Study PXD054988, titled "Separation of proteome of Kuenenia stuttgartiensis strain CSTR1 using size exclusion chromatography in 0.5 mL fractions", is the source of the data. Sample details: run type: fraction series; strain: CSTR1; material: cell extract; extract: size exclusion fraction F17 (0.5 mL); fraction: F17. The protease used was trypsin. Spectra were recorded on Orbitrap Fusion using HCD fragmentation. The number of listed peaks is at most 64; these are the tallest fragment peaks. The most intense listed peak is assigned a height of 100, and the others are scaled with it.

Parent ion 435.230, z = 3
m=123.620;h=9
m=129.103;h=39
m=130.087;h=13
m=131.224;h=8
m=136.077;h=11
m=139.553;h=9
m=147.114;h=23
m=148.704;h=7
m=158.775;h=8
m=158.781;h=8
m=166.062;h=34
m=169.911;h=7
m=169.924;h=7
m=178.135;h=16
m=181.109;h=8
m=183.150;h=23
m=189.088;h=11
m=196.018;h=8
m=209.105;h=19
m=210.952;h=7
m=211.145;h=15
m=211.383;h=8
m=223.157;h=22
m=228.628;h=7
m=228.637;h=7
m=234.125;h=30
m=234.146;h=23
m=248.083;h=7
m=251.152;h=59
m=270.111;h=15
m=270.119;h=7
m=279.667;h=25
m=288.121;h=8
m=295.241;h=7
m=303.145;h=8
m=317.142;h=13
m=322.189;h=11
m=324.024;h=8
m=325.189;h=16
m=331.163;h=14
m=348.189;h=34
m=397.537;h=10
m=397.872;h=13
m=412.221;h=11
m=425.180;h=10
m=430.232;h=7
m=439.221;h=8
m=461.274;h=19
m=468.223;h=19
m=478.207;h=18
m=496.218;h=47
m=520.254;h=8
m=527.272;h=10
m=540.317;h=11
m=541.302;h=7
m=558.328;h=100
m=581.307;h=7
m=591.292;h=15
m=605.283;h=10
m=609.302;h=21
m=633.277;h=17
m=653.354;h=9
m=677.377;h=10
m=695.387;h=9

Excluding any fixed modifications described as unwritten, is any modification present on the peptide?
Modifications to report: none.

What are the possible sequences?
LHADTAHPINSK
Confidence in the match: 99%

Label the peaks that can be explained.
129.103 -> y1-H2O, 130.087 -> y1-NH3, 147.114 -> y1, 181.109 -> internal HA-CO, 183.150 -> internal PI-CO, 209.105 -> internal HA, 211.145 -> internal PI, 223.157 -> a2, 234.146 -> y2, 251.152 -> b2, 270.111 -> internal ADT-H2O, 279.667 -> y5++, 288.121 -> internal ADT, 322.189 -> b3, 325.189 -> internal PIN, 331.163 -> y3-NH3, 348.189 -> y3, 397.537 -> y11+++, 397.872 -> y11+++ 13C, 412.221 -> internal PINS, 425.180 -> internal HADT, 461.274 -> y4, 520.254 -> b5-H2O, 527.272 -> y10++, 540.317 -> y5-H2O, 541.302 -> y5-NH3, 558.328 -> y5, 581.307 -> a6, 591.292 -> b6-H2O, 609.302 -> b6, 677.377 -> y6-H2O, 695.387 -> y6